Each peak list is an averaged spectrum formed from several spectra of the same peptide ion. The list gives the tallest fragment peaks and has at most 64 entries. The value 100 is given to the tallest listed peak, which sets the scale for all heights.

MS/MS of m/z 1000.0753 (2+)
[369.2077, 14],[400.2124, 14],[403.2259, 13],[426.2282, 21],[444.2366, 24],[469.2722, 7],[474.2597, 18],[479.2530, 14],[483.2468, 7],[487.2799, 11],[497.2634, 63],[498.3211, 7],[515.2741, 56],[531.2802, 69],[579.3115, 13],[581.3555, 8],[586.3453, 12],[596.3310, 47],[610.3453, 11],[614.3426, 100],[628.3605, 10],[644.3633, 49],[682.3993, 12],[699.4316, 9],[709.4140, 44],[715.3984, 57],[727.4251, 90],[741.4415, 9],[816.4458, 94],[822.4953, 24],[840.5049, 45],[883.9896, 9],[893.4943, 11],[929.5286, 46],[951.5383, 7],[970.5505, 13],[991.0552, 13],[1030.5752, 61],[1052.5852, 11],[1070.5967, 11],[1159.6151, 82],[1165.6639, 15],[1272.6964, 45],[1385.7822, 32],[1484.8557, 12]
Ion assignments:
403.2259,y3 +EVR
474.2597,y4 +A
531.2802,y5 +G
644.3633,y6 +L
715.3984,y7 +A
816.4458,y8 +T
929.5286,y9 +L
1030.5752,y10 +T
1159.6151,y11 +E
1272.6964,y12 +I
1385.7822,y13 +L
1484.8557,y14 +V
444.2366,b4
515.2741,b5 +A
614.3426,b6 +V
727.4251,b7 +L
840.5049,b8 +I
1070.5967,b10 +ET
883.9896,y17-H2O^2
426.2282,b4-H2O
497.2634,b5-H2O
596.3310,b6-H2O
709.4140,b7-H2O
822.4953,b8-H2O
951.5383,b9-H2O
1052.5852,b10-H2O
1165.6639,b11-H2O
487.2799,a5
586.3453,a6
699.4316,a7
991.0552,p-H2O^2
400.2124,int(QTAV)
Best candidate: TIQTAVLIETLTALGAEVR [0.99]
PTMs: none
Chemical formula: C88H155N23O29
Calculated mass: 1998.1361 Da
Explained intensity: 90%
Residues whose order the peaks leave open: T1-T4, E17-R19

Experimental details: The sample is from Zea mays. For these spectra the fragmentation method was CID.